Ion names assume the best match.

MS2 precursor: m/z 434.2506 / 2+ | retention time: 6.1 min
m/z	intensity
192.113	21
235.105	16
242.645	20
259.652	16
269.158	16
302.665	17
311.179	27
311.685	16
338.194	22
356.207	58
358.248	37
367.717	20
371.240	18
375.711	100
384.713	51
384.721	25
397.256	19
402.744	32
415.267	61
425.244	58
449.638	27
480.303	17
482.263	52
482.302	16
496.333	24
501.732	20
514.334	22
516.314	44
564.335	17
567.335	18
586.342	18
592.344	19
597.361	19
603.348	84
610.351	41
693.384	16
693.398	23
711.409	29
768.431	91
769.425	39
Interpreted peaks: y7-H2O 2+ at 375.711, y7 at 768.431, internal GTKK at 415.267, p-H2O 2+ at 425.244, y6 2+ at 356.207, y4 at 482.263, y7 2+ at 384.713, y5 at 610.351, internal TKK at 358.248, y6 at 711.409, b5-H2O at 496.333, y6-H2O at 693.398, b5 at 514.334, y5-H2O at 592.344, b6-H2O at 597.361, y2-H2O at 235.105
Interpretation: VGTKKTSF
Assignment confidence: 0.99
Other contenders: -
Modifications: none | Formula: C39H66N10O12 | Backbone bonds with an ion: 5 of 7 | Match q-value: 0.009 | Precursor neutral mass: 866.487 Da

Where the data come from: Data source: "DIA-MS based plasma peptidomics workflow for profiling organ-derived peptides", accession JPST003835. Material from Mus musculus was analysed. Recorded for this sample: material: plasma; extract: endogenous peptide extract. No protease was added before measurement. Which instrument? timsTOF HT.